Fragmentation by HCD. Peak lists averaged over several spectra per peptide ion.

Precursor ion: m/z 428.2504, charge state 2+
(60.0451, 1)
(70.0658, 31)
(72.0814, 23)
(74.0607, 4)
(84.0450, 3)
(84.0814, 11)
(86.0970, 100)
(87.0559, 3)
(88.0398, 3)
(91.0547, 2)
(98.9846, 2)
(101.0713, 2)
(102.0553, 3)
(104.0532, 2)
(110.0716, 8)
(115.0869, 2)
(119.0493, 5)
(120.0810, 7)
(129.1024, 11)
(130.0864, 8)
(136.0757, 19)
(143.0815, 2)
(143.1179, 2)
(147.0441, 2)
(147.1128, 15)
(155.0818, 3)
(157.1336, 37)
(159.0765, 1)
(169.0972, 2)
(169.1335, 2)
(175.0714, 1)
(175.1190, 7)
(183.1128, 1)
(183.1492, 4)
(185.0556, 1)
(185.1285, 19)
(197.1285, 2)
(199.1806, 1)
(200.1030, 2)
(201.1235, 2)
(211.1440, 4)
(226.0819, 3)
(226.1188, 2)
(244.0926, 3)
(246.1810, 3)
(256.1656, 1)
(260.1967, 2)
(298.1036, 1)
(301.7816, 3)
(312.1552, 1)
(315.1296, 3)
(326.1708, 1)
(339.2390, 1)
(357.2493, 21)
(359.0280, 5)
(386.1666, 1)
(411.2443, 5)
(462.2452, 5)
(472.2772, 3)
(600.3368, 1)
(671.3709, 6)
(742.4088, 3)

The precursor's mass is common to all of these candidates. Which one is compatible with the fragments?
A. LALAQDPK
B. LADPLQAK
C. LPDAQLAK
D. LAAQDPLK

Choice D, LAAQDPLK. Matches among the b and y ions: 4 for A, 4 for B, 4 for C and 9 for D.

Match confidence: firm
Marked peaks:
mz,ion
70.0658,Imm-P
84.0450,Imm-Q-NH3
84.0814,Imm-K-NH3
86.0970,Imm-L/I
88.0398,Imm-D
101.0713,Imm-Q
115.0869,int AA-CO
129.1024,y1-H2O
130.0864,y1-NH3
143.0815,int AA
147.1128,y1
157.1336,a2
183.1492,int PL-CO
185.1285,b2
200.1030,int AQ
211.1440,int PL
244.0926,int QD
256.1656,b3
260.1967,y2
315.1296,int AQD
326.1708,int DPL
339.2390,y3-H2O
357.2493,y3
386.1666,int AAQD
472.2772,y4
600.3368,y5
671.3709,y6
742.4088,y7